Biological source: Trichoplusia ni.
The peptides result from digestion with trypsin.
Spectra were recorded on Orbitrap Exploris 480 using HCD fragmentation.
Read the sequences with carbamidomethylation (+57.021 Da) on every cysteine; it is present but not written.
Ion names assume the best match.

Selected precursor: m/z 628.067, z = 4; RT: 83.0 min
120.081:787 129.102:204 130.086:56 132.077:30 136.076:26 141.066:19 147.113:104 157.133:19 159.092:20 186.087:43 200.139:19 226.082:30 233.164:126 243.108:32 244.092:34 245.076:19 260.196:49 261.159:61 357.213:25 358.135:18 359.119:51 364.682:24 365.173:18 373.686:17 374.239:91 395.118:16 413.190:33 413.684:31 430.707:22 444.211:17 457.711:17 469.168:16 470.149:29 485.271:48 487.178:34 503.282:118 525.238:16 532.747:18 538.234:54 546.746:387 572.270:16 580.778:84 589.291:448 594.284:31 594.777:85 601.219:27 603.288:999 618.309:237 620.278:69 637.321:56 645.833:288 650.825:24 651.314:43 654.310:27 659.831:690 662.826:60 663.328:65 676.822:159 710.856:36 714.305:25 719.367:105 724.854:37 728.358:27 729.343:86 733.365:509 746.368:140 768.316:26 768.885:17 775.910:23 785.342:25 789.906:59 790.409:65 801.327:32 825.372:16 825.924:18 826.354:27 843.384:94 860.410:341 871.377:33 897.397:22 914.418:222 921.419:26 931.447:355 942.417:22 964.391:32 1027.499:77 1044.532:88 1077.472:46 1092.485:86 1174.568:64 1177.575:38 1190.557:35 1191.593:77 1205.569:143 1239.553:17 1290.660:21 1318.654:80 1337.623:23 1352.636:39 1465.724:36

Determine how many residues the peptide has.
Residue count: 21.

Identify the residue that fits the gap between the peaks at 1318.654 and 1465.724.
Subtraction gives 147.070, which matches the residue mass of phenylalanine (F) (147.068).

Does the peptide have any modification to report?
No.

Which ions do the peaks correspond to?
147.113,y(1)+
260.196,y(2)+
374.239,y(3)+
503.282,y(4)+
618.309,y(5)+
746.368,y(6)+
373.686,y(6)++
860.410,y(7)+
430.707,y(7)++
931.447,y(8)+
1044.532,y(9)+
1191.593,y(10)+
921.419,b(7)+
1092.485,b(9)+
546.746,b(9)++
1205.569,b(10)+
603.288,b(10)++
1318.654,b(11)+
659.831,b(11)++
1465.724,b(12)+
733.365,b(12)++
789.906,b(13)++
129.102,y(1)-H2O+
130.086,y(1)-NH3+
357.213,y(3)-NH3+
485.271,y(4)-H2O+
728.358,y(6)-H2O+
729.343,y(6)-NH3+
364.682,y(6)-H2O++
365.173,y(6)-NH3++
843.384,y(7)-NH3+
914.418,y(8)-NH3+
457.711,y(8)-NH3++
1027.499,y(9)-NH3+
1174.568,y(10)-NH3+
538.234,b(9)-NH3++
594.284,b(10)-H2O++
594.777,b(10)-NH3++
650.825,b(11)-H2O++
651.314,b(11)-NH3++
724.854,b(12)-NH3++
1177.575,a(10)+
1290.660,a(11)+
186.087,int AN
233.164,int IF-CO
243.108,int NQ
244.092,int QD
245.076,int DE
261.159,int IF
358.135,int NQD
359.119,int DEN
487.178,int NQDE
120.081,imm F
136.076,imm Y
159.092,imm W
790.409,b(13)++ M+1

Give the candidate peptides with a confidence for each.
KYGWRDDGNLIFIANQDENIK (99%)

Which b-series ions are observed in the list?
b7, b9, b10, b11, b12 and b13.

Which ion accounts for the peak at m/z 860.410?
Peak at m/z 860.410, assigned y(7)+: the last 7 residues (NQDENIK), charge 1+.